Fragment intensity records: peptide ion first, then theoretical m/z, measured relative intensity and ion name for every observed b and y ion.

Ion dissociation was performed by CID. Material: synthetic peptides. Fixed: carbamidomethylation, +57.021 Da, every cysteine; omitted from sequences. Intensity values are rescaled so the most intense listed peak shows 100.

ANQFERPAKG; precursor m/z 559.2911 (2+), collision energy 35
186.087 [11] b2
204.134 [10] y2
314.146 [18] b3
329.188 [3] y6^2
372.224 [21] y4
373.683 [5] b6^2
402.722 [2] y7^2
422.209 [3] b7^2
457.728 [86] b8^2
461.214 [13] b4
466.751 [55] y8^2
521.775 [79] b9^2
523.773 [46] y9^2
528.325 [100] y5
590.257 [9] b5
657.368 [48] y6
746.358 [42] b6
804.436 [82] y7
843.411 [3] b7
914.448 [34] b8
932.495 [22] y8

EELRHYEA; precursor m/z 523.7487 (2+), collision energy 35
219.098 [3] y2
259.092 [3] b2
382.161 [6] y3
394.706 [10] y6^2
414.704 [13] b6^2
459.227 [5] y7^2
479.225 [100] b7^2
528.278 [2] b4
665.337 [14] b5
675.321 [4] y5
788.405 [7] y6
828.400 [11] b6

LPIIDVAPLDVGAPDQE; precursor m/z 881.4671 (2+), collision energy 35
276.119 [2] y2
324.228 [2] b3
437.312 [3] b4
488.199 [95] y4
552.339 [3] b5
559.236 [14] y5
616.257 [52] y6
651.408 [17] b6
715.326 [21] y7
722.445 [68] b7
819.497 [3] b8
830.353 [20] y8
932.582 [21] b9
1040.490 [88] y10
1047.609 [19] b10
1111.527 [23] y11
1146.677 [64] b11
1203.698 [15] b12
1210.595 [1] y12
1274.735 [100] b13
1325.622 [3] y13
1438.706 [1] y14
1486.815 [4] b15

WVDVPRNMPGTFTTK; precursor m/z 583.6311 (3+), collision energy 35
286.155 [6] b2
376.203 [3] y7^2
401.182 [2] b3
434.227 [4] b7^2
499.747 [2] b8^2
500.250 [3] b4
625.322 [13] y11^2
674.856 [8] y12^2
732.369 [100] y13^2
751.398 [5] y7
781.903 [11] y14^2

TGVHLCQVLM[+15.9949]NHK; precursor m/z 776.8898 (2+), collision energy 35
284.172 [5] y2
395.204 [29] b4
398.215 [13] y3
443.234 [5] y7^2
448.226 [3] b8^2
504.768 [3] b9^2
508.288 [45] b5
545.250 [24] y4
578.286 [3] b10^2
579.792 [8] y9^2
648.321 [100] y10^2
658.334 [37] y5
668.318 [24] b6
697.855 [18] y11^2
703.837 [63] b12^2
726.366 [11] y12^2
757.403 [16] y6
796.377 [13] b7
885.461 [13] y7
895.445 [34] b8
1008.530 [29] b9
1045.492 [76] y8
1155.565 [18] b10
1158.576 [37] y9
1269.608 [16] b11
1295.635 [3] y10
1406.667 [5] b12

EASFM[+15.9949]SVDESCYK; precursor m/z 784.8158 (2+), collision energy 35
288.119 [2] b3
310.176 [7] y2
435.187 [2] b4
470.207 [6] y3
557.239 [13] y4
567.726 [15] y9^2
582.223 [6] b5
641.260 [24] y10^2
669.255 [4] b6
684.776 [51] y11^2
686.281 [21] y5
720.294 [3] y12^2
768.323 [25] b7
801.308 [100] y6
883.350 [3] b8
900.377 [20] y7
987.409 [86] y8
1012.393 [4] b9
1099.425 [1] b10
1134.444 [29] y9
1259.455 [2] b11
1281.513 [6] y10
1368.545 [6] y11
1422.519 [4] b12

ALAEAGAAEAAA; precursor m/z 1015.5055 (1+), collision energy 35
513.267 [2] b6
584.304 [8] b7
631.305 [2] y8
655.341 [14] b8
760.347 [2] y9
784.384 [26] b9
831.384 [1] y10
855.421 [61] b10
926.458 [100] b11
944.468 [1] y11

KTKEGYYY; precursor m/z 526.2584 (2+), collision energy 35
182.081 [31] y1
230.150 [8] b2
345.145 [51] y2
358.245 [8] b3
435.721 [94] b7^2
487.287 [8] b4
508.208 [31] y3
544.309 [4] b5
694.272 [4] y5
707.372 [51] b6
822.367 [24] y6
870.436 [59] b7
923.415 [100] y7